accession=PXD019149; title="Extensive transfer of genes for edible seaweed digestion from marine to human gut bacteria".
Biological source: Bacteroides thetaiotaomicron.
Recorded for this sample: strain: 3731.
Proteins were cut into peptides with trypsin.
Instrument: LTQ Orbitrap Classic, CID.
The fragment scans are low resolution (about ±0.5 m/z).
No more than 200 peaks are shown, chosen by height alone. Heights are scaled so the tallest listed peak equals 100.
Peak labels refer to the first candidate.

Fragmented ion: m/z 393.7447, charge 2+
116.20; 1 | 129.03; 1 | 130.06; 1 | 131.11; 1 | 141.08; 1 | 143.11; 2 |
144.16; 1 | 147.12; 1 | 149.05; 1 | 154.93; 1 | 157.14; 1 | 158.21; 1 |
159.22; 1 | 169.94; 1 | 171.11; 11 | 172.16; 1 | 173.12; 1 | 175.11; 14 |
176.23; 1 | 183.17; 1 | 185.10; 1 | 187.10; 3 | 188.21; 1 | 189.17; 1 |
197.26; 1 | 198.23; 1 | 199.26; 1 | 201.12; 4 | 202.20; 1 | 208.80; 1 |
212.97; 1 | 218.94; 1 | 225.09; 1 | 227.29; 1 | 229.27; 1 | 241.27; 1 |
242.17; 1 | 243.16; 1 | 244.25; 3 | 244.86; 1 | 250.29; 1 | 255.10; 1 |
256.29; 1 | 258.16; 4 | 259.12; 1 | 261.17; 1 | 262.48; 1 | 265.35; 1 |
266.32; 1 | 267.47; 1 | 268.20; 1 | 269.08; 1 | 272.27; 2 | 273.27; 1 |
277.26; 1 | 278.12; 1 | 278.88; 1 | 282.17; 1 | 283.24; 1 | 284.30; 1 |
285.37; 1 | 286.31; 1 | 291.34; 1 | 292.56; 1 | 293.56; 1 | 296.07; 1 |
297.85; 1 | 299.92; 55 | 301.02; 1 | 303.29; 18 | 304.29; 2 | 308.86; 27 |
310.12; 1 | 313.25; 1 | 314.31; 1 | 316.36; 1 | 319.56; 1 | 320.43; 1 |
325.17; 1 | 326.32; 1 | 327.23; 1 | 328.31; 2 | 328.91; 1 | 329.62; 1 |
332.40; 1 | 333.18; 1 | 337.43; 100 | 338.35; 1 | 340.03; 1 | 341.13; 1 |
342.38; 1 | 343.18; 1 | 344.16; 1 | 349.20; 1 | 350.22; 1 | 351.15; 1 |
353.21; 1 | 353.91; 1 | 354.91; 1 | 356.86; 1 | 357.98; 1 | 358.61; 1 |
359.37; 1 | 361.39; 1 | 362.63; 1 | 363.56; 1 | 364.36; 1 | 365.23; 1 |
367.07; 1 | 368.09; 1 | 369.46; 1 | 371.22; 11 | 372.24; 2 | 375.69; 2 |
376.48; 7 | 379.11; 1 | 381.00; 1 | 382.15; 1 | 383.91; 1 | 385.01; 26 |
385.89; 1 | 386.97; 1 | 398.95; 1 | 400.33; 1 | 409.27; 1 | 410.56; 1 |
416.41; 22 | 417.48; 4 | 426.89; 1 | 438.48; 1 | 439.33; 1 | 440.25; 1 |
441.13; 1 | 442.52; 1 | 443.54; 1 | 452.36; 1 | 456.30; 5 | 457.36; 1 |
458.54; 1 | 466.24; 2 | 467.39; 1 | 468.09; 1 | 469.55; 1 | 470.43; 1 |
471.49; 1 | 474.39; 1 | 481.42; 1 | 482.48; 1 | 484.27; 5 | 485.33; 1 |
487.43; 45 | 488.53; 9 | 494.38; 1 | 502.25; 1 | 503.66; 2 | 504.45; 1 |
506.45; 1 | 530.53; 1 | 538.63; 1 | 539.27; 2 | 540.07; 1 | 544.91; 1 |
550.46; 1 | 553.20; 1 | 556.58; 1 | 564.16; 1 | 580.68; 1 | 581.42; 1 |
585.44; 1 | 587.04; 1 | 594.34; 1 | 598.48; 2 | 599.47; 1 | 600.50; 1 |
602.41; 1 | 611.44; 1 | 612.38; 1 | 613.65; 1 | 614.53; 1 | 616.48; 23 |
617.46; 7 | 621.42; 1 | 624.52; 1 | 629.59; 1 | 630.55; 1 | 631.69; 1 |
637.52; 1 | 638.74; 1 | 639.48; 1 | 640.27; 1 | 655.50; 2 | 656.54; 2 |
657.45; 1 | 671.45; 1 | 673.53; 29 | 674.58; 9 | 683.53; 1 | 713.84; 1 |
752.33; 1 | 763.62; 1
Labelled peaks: y1+ +R = 175.11, y2+ +K = 303.29, y3+ +I = 416.41, y4+ +A = 487.43, y4++ = 244.25, y5+ +E = 616.48, y5++ = 308.86, y6+ +G = 673.53, y6++ = 337.43, b2+ +LG = 171.11, b4+ +EA = 371.22, b5+ +I = 484.27, a5+ = 456.30, b3+ or y5-H2O++ = 299.92, prec-H2O++ = 385.01, b4+ isotope = 372.24, y3+ isotope = 417.48, b5+ isotope = 485.33, y4+ isotope = 488.53, y5+ isotope = 617.46, y6+ isotope = 674.58
Best candidate: LGEAIKR
Reliability: firm, 99%
Chemical formula: C34H63N11O10; Precursor mass error: -1.4 ppm; Explained intensity: 82%; Residues the ladder does not order: none